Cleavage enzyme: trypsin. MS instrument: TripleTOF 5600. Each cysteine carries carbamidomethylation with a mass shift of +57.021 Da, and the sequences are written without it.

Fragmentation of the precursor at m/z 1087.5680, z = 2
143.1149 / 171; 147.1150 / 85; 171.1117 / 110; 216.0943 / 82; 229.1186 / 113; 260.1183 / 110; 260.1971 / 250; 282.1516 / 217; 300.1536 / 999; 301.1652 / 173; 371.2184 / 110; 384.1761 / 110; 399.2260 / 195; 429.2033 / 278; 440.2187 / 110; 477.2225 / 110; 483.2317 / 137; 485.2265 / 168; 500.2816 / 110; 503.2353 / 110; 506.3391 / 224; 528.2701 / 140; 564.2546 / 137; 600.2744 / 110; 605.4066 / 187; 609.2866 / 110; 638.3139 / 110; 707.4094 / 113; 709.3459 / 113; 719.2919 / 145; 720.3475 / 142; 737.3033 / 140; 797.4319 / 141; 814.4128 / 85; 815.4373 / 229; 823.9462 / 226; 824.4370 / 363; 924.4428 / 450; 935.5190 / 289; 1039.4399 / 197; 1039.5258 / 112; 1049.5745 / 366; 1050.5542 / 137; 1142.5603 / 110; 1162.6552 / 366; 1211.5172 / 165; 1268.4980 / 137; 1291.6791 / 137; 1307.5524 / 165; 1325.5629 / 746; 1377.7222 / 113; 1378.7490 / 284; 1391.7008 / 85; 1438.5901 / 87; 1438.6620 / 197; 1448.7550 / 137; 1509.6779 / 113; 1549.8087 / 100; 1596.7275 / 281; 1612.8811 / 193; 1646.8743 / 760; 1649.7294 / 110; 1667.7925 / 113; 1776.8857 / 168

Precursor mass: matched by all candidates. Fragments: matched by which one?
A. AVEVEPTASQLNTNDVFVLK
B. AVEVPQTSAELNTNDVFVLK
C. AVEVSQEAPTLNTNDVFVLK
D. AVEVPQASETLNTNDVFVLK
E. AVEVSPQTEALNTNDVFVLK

AVEVEPTASQLNTNDVFVLK, option A.

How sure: 99%
Peak identities: y1+ at 147.1150; b2+ at 171.1117; y2+ at 260.1971; b3+ at 300.1536; b4+ at 399.2260; y4+ at 506.3391; b5+ at 528.2701; y5+ at 605.4066; y15-NH3++ at 815.4373; y15++ at 823.9462; y8+ at 935.5190; y9+ at 1049.5745; y10+ at 1162.6552; y12+ at 1377.7222; y13+ at 1448.7550; y14+ at 1549.8087; y15+ at 1646.8743